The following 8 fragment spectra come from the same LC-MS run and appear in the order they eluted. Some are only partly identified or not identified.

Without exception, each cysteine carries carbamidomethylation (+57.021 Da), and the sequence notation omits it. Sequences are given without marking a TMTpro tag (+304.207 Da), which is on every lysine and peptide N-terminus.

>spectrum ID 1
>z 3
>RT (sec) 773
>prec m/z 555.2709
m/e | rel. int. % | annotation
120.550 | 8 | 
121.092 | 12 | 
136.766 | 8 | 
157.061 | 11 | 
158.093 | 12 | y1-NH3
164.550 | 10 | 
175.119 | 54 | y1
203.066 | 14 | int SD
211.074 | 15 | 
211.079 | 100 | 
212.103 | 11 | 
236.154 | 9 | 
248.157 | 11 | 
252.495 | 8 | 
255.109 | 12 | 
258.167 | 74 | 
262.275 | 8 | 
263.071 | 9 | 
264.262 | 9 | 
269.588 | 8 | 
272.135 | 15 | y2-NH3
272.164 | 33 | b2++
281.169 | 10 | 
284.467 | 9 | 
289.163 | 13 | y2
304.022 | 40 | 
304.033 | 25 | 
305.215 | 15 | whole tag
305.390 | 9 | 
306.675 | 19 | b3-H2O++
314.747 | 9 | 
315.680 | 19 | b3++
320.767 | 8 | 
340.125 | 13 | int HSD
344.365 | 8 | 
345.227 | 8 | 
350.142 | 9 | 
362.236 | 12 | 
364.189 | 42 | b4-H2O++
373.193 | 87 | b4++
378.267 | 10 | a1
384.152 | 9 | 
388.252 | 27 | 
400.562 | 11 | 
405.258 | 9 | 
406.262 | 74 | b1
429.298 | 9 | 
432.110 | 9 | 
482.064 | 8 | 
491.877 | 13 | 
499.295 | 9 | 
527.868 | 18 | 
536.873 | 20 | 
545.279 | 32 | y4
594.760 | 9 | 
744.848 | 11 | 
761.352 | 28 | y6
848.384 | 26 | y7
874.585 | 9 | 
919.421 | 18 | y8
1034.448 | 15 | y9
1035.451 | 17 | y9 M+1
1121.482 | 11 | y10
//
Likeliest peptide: THSDASSEQQNR (confidence 99%)
Modified residues: only the fixed ones
Matched intensity: 47%
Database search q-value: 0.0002
Neutral mass: 1662.791 Da

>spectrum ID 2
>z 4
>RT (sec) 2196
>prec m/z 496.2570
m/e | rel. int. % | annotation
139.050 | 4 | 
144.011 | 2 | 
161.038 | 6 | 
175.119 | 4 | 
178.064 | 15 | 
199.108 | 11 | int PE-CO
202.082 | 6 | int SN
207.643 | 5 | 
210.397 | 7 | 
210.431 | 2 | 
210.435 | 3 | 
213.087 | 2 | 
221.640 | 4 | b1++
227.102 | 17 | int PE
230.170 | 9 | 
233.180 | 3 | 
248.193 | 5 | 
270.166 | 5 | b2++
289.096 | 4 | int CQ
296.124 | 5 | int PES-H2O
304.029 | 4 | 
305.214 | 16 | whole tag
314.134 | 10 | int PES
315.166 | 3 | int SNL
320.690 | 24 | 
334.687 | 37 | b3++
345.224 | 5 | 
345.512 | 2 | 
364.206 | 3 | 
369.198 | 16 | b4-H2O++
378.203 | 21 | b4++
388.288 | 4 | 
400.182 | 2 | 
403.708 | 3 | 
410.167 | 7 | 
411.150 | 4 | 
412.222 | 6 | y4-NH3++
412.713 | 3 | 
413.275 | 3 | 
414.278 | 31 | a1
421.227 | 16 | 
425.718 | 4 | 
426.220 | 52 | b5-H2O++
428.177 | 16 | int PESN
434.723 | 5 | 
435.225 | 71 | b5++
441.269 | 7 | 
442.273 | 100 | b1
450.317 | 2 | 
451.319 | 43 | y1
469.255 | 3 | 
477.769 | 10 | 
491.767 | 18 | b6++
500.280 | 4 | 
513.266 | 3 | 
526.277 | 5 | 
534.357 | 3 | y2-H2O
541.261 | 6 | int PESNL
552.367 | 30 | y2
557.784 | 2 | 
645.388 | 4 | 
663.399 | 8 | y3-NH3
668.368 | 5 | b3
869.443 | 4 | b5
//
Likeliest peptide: HPESNLCCQTK (confidence 99%)
Modified residues: only the fixed ones
Matched intensity: 73%
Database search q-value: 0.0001
Neutral mass: 1980.999 Da

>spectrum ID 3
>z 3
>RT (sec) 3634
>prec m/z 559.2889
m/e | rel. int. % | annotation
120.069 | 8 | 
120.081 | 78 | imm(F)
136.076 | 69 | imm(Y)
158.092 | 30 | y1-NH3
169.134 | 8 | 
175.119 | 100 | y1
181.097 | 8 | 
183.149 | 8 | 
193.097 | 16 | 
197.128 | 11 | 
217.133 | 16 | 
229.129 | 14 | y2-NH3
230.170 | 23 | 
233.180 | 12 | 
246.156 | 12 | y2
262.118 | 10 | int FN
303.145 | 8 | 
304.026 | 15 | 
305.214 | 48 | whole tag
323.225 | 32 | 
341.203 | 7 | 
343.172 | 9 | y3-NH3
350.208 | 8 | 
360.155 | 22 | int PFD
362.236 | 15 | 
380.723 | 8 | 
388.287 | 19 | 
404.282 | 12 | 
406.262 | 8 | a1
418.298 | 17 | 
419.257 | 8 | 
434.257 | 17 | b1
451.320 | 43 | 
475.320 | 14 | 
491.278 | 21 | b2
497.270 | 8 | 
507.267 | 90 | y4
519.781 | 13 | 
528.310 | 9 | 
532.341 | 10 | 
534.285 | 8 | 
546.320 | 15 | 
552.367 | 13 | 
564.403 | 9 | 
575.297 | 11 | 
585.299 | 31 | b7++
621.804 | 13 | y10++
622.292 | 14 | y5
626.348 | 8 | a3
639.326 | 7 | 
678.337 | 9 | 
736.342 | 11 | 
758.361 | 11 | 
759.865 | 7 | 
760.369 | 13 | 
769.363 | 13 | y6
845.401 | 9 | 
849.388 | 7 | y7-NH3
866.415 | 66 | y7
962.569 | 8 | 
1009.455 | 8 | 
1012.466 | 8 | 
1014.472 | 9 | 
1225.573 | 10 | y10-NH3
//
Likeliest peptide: EGYRPFDFNAR (confidence 99%)
Modified residues: only the fixed ones
Matched intensity: 57%
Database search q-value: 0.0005
Neutral mass: 1674.845 Da

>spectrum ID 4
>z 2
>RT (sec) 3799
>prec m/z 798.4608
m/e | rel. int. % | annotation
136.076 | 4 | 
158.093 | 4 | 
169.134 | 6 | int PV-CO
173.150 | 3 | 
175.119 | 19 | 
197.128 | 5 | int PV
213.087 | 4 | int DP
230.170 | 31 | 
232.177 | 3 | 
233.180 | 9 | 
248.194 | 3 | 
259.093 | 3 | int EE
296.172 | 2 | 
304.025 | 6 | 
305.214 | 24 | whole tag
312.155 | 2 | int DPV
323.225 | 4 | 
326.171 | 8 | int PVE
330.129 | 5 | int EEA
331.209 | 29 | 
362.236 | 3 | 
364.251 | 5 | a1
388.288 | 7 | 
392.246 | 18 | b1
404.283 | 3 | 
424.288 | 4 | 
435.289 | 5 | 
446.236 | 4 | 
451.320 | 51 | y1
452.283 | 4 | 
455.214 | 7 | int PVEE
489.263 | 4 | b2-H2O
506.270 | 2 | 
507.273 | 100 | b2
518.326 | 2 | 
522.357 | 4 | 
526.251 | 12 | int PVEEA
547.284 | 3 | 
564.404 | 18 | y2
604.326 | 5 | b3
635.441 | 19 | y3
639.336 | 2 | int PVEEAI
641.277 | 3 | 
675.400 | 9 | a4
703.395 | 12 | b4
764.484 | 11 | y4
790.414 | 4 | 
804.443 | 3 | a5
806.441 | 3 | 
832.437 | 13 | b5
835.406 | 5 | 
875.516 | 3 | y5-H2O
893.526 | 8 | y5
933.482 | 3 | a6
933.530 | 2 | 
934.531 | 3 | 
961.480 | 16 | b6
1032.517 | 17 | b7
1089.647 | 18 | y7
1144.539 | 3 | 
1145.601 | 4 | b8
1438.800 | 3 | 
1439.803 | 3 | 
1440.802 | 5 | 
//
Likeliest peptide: SDPVEEAIK (confidence 99%)
Modified residues: only the fixed ones
Matched intensity: 68%
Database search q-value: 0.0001
Neutral mass: 1594.907 Da

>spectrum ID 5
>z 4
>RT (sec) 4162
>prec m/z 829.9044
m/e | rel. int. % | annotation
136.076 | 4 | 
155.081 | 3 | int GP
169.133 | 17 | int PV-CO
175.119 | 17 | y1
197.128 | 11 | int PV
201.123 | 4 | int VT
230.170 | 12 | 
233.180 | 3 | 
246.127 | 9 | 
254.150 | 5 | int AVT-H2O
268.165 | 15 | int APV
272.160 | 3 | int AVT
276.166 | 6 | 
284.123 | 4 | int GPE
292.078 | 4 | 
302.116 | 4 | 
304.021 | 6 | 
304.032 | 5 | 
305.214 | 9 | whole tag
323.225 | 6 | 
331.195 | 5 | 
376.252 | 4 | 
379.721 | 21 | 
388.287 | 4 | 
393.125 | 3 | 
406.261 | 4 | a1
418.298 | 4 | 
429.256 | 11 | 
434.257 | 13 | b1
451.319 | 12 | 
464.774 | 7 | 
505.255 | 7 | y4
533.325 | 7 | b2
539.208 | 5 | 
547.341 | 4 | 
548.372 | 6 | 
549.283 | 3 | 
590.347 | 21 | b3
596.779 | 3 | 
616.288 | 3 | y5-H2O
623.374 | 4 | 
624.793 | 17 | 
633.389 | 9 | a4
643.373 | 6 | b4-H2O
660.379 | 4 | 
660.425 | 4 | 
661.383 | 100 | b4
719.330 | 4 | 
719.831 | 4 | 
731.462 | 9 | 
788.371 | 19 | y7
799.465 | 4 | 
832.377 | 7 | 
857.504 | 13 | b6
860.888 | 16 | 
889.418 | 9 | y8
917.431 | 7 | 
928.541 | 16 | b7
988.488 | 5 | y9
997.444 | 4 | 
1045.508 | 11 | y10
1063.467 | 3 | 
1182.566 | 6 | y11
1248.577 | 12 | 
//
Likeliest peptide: EVGAPVAVTM[+15.9949]CIGPEGDMHGVTPGECAVR (confidence 45%) / EVGAPVAVTMCIGPEGDM[+15.9949]HGVTPGECAVR (confidence 40%)
Same sequence; the site is what is uncertain.
Neutral mass: 3315.588 Da

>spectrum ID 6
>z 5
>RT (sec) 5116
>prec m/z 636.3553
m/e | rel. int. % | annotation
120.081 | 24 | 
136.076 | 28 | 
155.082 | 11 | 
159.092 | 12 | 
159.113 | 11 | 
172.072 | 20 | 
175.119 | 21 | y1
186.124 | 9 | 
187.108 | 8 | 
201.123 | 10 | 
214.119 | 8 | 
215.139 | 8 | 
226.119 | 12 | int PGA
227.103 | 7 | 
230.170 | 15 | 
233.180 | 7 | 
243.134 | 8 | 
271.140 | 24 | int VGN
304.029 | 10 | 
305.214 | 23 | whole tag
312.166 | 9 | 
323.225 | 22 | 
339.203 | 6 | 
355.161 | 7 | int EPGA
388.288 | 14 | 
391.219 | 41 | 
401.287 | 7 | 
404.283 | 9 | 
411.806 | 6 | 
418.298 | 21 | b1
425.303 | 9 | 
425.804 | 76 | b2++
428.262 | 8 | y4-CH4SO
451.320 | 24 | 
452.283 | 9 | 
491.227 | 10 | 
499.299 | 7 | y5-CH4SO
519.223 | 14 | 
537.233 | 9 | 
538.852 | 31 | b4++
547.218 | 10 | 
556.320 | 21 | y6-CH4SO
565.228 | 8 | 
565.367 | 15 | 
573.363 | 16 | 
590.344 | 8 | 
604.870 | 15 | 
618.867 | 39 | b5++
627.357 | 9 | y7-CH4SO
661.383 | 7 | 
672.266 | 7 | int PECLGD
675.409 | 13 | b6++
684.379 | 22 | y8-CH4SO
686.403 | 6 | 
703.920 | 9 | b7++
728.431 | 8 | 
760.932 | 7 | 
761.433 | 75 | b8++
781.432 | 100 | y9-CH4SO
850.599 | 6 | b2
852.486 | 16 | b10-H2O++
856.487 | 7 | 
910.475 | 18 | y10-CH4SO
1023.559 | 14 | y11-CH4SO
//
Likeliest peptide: LKPECLGDISVGNVLEPGAGAVM[+15.9949]AR (confidence 90%)
Modified residues: oxidation on M23
Matched intensity: 54%
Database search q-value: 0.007
Neutral mass: 3176.740 Da

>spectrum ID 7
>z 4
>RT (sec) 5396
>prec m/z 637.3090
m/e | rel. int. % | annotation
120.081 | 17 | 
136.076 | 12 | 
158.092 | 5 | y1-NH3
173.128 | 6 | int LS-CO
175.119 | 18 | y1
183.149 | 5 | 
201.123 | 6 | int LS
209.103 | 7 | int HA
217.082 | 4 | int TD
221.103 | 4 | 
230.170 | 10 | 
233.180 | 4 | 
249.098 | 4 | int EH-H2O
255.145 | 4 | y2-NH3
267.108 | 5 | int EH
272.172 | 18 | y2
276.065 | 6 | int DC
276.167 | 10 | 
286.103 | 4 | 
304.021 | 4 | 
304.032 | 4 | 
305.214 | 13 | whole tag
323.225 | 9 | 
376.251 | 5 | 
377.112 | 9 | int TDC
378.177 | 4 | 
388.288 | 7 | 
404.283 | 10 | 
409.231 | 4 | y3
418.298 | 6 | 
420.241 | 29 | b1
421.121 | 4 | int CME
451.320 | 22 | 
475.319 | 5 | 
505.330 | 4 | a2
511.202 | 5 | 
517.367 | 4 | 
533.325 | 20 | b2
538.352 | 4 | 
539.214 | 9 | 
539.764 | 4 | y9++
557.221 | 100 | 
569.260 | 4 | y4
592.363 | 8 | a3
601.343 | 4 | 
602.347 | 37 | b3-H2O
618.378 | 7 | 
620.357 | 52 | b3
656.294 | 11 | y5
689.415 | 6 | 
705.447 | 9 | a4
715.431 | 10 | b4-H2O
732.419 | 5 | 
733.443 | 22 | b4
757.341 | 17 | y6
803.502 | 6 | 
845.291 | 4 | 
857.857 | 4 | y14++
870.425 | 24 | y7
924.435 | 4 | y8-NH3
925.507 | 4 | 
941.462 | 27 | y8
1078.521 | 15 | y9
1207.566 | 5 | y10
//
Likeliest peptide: DLSLVTDCMEHALTSCHPR (confidence 99%)
Modified residues: only the fixed ones
Matched intensity: 59%
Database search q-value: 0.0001
Neutral mass: 2545.207 Da

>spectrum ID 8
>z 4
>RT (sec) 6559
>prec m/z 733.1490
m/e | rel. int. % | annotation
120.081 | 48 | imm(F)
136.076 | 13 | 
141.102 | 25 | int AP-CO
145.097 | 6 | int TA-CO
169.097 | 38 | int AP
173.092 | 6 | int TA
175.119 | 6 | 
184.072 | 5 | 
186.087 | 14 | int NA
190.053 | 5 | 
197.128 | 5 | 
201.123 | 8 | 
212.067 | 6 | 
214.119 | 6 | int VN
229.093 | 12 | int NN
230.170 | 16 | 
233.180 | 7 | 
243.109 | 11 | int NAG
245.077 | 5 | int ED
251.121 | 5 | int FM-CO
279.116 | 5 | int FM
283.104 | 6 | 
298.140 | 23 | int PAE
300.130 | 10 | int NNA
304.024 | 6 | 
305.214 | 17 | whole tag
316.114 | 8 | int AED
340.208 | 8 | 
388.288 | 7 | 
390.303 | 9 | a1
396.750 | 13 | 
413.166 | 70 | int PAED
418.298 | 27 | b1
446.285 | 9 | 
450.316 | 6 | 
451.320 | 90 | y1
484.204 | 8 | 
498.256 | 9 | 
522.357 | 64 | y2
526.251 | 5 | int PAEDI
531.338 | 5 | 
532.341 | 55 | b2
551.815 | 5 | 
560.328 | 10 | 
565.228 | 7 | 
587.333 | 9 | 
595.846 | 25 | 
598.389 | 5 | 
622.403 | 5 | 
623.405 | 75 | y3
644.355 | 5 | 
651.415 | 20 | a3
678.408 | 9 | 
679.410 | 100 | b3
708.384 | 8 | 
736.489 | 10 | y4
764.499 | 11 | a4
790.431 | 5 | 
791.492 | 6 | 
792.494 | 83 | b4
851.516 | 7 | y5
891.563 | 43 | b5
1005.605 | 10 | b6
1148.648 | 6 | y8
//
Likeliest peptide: INFLVNNAGGQFMAPAEDITAK (confidence 99%)
Modified residues: only the fixed ones
Matched intensity: 79%
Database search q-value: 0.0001
Neutral mass: 2928.567 Da

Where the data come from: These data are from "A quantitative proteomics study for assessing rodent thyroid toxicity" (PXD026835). The origin of the sample is Rattus norvegicus. Tissue lysed in RIPA buffer with inhibitors; SP3 digestion with trypsin; TMTpro 16-plex labelling; two fractions; nano-LC (UltiMate 3000, NanoMate ESI) on Q Exactive HF, top-15 data-dependent acquisition. The sample: strain: Wistar (RjHan:WI), male; material: liver; fraction: 2. Proteolysis was carried out with trypsin. Instrument: Q Exactive HF (fragmentation by HCD).